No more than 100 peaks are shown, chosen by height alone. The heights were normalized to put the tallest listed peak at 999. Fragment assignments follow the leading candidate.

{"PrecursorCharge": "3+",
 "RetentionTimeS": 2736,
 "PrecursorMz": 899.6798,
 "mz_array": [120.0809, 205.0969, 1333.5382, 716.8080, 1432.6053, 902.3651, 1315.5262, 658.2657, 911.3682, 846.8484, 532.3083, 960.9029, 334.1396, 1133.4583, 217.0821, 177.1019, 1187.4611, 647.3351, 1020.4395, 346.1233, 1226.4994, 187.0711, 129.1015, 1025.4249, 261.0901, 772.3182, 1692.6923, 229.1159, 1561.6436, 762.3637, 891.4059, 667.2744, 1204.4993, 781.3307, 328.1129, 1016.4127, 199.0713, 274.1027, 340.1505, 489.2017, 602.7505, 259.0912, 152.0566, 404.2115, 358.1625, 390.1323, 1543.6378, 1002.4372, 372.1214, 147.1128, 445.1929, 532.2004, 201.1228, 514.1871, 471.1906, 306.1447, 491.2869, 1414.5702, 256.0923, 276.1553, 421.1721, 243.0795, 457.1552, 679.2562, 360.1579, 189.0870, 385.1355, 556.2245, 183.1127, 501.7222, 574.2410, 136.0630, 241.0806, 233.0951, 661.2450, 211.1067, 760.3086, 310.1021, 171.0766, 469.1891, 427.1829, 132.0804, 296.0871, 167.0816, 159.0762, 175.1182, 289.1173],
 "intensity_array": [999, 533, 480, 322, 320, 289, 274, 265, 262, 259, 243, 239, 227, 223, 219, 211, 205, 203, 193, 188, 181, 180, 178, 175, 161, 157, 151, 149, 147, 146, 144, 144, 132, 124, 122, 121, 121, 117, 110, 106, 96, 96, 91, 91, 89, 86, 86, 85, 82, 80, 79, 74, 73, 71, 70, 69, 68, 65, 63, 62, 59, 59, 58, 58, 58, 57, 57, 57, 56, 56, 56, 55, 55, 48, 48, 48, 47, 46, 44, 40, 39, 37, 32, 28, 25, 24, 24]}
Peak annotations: y1 +K 147.1128, y2 +E 276.1553, y3 +Q 404.2115, y4 +K 532.3083, y5 +D 647.3351, y6 +D 762.3637, y7 +E 891.4059, y8 +E 1020.4395, b2 +FG 205.0969, b3 +E 334.1396, b4 +S 421.1721, b6 +EE 679.2562, y1-H2O 129.1015, y8-H2O 1002.4372, y8-H2O²⁺ 501.7222, y10-H3PO4 1204.4993, y10-H3PO4²⁺ 602.7505, y11-H3PO4 1333.5382, y11-H3PO4²⁺ 667.2744, y12-H3PO4 1432.6053, y12-H3PO4²⁺ 716.8080, y13-H3PO4 1561.6436, y13-H3PO4²⁺ 781.3307, y14-H3PO4 1692.6923, y14-H3PO4²⁺ 846.8484, y15-H3PO4²⁺ 911.3682, y16-H3PO4²⁺ 960.9029, y17-H3PO4²⁺ 1025.4249, y19-H3PO4²⁺ 1133.4583, y21-H3PO4²⁺ 1226.4994, b5-H2O 532.2004, b6-H2O 661.2450, b7-H2O 760.3086, a2 177.1019, a3 306.1447, GE-CO internal 159.0762, GE internal 187.0711, ES-CO internal 189.0870, ES-H2O internal 199.0713, EV-CO internal 201.1228, EV-H2O internal 211.1067, ES internal 217.0821, EV internal 229.1159, EM-CO internal 233.0951, EE-H2O internal 241.0806, EM-H2O internal 243.0795, GES-H2O internal 256.0923, EE internal 259.0912, EM internal 261.0901, GES internal 274.1027, ESE-H2O internal 328.1129, EEV-H2O internal 340.1505, ESE internal 346.1233, EEV internal 358.1625, VEM internal 360.1579, EME-H2O internal 372.1214, EME internal 390.1323, SEEV internal 445.1929, EVEM internal 489.2017, F immonium 120.0809
Sequences that fit:
* FGESEEVEMEVES(ph)DEEDDKQEK	0.99
Modified residues: phosphorylation on S13; Chemical formula: C106H162N25O53PS; Theoretical neutral mass: 2696.0208 Da; Mass error: -1.2 ppm; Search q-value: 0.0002; Source protein: Splicing factor 3A subunit 1 (SF3A1, Q15459); Protein positions: 317-338; Precursor neutral mass: 2696.018 Da; Residues whose order the peaks leave open: F1-G2, V7-D14

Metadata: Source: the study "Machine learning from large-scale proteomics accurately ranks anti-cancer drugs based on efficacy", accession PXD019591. Source organism: Homo sapiens. Sample details: material: cancer cell line. Proteolysis was carried out with trypsin. The mass spectrometer used for acquisition was Q Exactive Plus.